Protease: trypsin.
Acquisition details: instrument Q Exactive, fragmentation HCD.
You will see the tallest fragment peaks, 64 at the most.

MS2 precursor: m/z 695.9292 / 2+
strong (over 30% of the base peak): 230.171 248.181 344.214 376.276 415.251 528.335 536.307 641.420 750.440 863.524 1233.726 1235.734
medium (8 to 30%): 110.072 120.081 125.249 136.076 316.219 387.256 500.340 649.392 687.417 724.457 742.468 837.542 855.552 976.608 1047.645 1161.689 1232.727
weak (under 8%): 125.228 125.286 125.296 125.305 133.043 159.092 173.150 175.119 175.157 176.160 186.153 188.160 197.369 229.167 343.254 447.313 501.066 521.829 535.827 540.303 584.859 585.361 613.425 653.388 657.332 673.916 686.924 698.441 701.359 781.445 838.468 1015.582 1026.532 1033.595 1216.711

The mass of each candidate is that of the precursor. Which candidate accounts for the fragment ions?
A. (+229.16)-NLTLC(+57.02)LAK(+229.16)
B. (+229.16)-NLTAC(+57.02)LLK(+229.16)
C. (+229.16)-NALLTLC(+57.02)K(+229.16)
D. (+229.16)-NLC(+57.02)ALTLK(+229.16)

C: (+229.16)-NALLTLC(+57.02)K(+229.16). In terms of matched b and y ions, the counts are 5 for A, 4 for B, 14 for C and 4 for D.

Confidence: confident, 99%
Peak identities: 230.171 cleaved tag; 528.335 b3; 415.251 b2; 750.440 y4; 376.276 y1; 344.214 b1; 536.307 y2; 641.420 b4; 863.524 y5; 742.468 b5; 649.392 y3; 387.256 a2; 976.608 y6; 1047.645 y7; 500.340 a3; 855.552 b6; 687.417 p-17^2; 316.219 a1; 724.457 b5-18; 837.542 b6-18; 613.425 a4; 1015.582 b7; 686.924 p-18^2; 133.043 imm C(cam)